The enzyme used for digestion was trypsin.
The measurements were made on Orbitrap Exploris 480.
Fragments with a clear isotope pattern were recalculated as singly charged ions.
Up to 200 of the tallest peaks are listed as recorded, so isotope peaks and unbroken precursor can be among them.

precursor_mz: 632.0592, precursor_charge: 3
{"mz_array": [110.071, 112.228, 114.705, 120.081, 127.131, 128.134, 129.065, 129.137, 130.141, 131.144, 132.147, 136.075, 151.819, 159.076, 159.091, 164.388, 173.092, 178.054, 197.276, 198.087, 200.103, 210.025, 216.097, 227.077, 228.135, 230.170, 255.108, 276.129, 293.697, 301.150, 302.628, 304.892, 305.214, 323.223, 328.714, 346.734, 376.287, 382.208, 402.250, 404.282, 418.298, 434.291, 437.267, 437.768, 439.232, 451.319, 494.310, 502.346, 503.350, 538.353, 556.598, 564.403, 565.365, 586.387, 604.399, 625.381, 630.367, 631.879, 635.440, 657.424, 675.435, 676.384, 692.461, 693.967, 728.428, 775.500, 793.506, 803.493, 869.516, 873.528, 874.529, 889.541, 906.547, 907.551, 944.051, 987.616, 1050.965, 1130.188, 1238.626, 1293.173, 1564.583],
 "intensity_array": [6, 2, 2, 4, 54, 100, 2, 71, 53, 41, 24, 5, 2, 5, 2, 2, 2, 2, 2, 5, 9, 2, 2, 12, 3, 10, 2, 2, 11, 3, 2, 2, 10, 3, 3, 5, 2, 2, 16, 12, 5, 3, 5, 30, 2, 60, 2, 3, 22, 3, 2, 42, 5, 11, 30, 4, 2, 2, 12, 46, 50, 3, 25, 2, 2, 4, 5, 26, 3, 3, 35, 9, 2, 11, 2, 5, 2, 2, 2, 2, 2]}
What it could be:
1) [TMTpro]-VVTAQALGGTGALK[TMTpro] (almost certain, 99%)
Modifications: a TMTpro tag on the N-terminus and a TMTpro tag on K14; Molecular formula: C72[13C]14H150N18[15N]4O24; Precursor error: +0.7 ppm; Matched intensity: 81%; Residues the ladder does not order: none
Assignments:
127.131 reporter
128.134 reporter
129.065 internal-GA
129.137 reporter
130.141 reporter
131.144 reporter
132.147 reporter
159.076 internal-GT
173.092 internal-TA
198.087 internal-GGT-H2O
200.103 internal-AQ
216.097 internal-GGT
228.135 internal-LGG
301.150 internal-TAQ
305.214 whole tag
346.734 y4^2
376.287 a1
404.282 b1
434.291 y1-NH3
451.319 y1
503.350 b2
564.403 y2
586.387 b3-H2O
604.399 b3
635.440 y3
657.424 b4-H2O
675.435 b4
692.461 y4
775.500 y5-H2O
793.506 y5
803.493 b5
874.529 b6
889.541 y7-H2O
907.551 y7
987.616 b7